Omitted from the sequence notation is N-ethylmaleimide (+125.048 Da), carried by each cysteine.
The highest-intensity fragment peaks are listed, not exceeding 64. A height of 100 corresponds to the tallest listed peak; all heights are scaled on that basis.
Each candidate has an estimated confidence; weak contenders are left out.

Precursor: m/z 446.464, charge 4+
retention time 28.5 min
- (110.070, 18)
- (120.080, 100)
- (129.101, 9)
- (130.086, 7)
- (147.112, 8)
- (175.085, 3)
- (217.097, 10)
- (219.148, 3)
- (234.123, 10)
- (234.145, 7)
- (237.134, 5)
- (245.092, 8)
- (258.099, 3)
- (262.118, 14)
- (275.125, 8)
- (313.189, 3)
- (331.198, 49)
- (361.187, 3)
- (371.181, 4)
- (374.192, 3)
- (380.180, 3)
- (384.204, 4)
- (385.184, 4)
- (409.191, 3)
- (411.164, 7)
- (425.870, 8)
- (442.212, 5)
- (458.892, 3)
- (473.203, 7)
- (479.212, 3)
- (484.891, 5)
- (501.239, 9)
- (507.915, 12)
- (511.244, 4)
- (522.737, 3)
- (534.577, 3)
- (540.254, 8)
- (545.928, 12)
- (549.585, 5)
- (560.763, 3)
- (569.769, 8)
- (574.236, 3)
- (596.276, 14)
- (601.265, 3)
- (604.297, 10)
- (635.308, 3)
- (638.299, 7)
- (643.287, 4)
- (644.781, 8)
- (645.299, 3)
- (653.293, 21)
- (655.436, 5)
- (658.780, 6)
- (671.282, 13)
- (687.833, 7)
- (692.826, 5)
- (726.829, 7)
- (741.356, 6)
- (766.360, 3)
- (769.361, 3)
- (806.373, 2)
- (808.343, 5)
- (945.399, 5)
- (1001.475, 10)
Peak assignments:
147.112	y1 +K
234.145	y2 +S
331.198	y3 +P
604.297	y6 +GTD
741.356	y7 +H
371.181	y7++
1001.475	y9 +PY
501.239	y9++
569.769	y10++ +H
380.180	y10+++
638.299	y11++ +H
425.870	y11+++
687.833	y12++ +V
458.892	y12+++
507.915	y13+++ +F
545.928	y14+++ +N
262.118	b2 +FN
409.191	b3 +F
726.829	b12++
484.891	b12+++
129.101	y1-H2O
130.086	y1-NH3
313.189	y3-H2O
560.763	y10-H2O++
245.092	b2-NH3
766.360	b13-H2O++
234.123	a2
442.212	p-NH3++++
237.134	internal VH
275.125	internal HH
361.187	internal NFV
374.192	internal VHH
384.204	internal FVH
411.164	internal HGTD
671.282	internal PYHGTD
110.070	immonium H
120.080	immonium F
Peptide: FNFVHHPYHGTDPSK [confident]
Formula: C83H111N23O22 | Matched intensity: 73% | Source protein: BY PROTMAP: gi|472580641|gb|EMS18425.1| NADH:ubiquinone oxidoreductase 21kD subunit [Rhodosporidium toruloides NP11] gi|647397128|emb|CDR39920.1| RHTO0S04e12024g1_1 [Rhodosporidium toruloides] (FGENESH: predicted gene_8.473, A0A0K3CJC5) | Observed mass: 1781.827 Da | Residues whose order the peaks leave open: P7-Y8, G10-D12

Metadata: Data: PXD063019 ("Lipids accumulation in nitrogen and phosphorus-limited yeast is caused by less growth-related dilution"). Organisms in this study: Yarrowia lipolytica and Rhodotorula toruloides. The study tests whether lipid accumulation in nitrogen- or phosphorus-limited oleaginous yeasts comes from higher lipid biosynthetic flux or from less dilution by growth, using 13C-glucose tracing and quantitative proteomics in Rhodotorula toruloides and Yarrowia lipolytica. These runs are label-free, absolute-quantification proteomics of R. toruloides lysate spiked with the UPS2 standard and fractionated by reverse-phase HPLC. Sample conditions: strain: IFO0880; material: cells; method: label-free data-dependent acquisition, Orbitrap Fusion Lumos. Proteins were proteolysed with trypsin. Which fragmentation method? HCD.